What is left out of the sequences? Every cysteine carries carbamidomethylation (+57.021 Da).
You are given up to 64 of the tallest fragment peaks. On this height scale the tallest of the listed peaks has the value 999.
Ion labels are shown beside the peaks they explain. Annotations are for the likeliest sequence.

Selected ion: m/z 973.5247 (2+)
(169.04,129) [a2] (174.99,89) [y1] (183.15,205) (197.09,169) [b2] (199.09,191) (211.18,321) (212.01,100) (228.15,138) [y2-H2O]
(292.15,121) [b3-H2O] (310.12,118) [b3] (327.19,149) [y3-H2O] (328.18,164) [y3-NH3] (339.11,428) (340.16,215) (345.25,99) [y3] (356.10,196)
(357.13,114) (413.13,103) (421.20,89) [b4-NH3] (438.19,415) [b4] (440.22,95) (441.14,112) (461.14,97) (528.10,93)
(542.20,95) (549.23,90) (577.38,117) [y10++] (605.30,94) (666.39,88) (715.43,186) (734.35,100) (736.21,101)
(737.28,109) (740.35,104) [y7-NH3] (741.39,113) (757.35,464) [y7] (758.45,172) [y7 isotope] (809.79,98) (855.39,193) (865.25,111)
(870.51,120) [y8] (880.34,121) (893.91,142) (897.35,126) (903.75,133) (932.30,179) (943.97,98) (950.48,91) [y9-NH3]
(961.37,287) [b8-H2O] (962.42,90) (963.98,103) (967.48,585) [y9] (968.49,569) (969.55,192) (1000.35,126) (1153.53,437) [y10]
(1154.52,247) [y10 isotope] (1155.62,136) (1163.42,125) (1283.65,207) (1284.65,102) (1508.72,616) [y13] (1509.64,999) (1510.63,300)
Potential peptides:
1. VPLQPEEWPLPSVEVAR | near certain
Mods: none | Chemical formula: C90H140N22O26 | Theoretical neutral mass: 1945.0309 Da | Mass error: +2.0 ppm | Protein's organism: Trichodesmium erythraeum | Order taken from the database: V1-P2, P5-E7, P11-E14, V15-A16

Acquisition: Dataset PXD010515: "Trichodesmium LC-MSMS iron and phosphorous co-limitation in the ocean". The sample was obtained from Trichodesmium erythraeum IMS101. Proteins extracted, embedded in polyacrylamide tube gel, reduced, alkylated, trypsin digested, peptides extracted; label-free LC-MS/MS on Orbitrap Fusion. Sample details: strain: IMS101. The digesting enzyme was trypsin. MS instrument: Orbitrap Fusion. Fragments were measured at unit resolution, so match them within 0.5 m/z.